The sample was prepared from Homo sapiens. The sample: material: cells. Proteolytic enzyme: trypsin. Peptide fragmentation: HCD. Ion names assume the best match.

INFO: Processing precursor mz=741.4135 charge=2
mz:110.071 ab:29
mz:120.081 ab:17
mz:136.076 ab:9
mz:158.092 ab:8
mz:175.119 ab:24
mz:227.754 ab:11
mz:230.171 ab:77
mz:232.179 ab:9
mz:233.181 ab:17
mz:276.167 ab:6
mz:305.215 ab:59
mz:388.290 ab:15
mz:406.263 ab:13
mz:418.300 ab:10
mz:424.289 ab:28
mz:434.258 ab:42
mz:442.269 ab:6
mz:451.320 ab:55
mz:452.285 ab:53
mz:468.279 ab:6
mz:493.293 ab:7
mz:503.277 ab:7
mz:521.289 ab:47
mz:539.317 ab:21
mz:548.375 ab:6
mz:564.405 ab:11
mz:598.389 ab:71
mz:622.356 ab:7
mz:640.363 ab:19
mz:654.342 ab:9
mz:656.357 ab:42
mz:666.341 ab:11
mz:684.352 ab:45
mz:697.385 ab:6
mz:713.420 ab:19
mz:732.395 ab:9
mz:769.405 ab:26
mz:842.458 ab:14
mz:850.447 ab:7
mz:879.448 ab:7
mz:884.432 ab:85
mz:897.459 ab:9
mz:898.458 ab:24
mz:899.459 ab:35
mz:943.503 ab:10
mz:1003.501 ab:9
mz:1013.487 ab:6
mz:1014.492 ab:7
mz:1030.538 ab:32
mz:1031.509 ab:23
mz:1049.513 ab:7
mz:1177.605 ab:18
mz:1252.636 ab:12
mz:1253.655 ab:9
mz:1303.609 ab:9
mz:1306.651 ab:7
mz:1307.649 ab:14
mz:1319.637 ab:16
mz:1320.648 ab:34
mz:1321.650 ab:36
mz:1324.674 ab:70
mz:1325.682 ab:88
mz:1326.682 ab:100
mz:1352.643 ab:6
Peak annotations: y1 +K[TMTpro] = 451.320, y2 +F = 598.389, y3 +D = 713.420, y4 +E = 842.458, y5 +T = 943.503, y6 +S = 1030.538, b1 +[TMTpro]-F = 452.285, b2 +S = 539.317, b3 +T = 640.363, b4 +E = 769.405, b5 +D = 884.432, b6 +F = 1031.509, b3-H2O = 622.356, b6-H2O = 1013.487, a1 = 424.289, a6 = 1003.501, imm(F) = 120.081, cleaved tag = 305.215, b6-H2O iso1 = 1014.492
Interpretation: [TMTpro]-FSTEDFK[TMTpro]
Certainty: 99%
Modified residues: a TMTpro tag on the N-terminus and a TMTpro tag on K7
Molecular formula: C56[13C]14H106N10[15N]4O20
Precursor mass error: +4.4 ppm
Share of listed intensity explained: 36%
Backbone bonds with an ion: 6 of 6
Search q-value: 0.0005
Source protein: Autophagy-related protein 2 homolog B (ATG2B, Q96BY7)
Location: 555-561
Order not fixed by the main ion series: none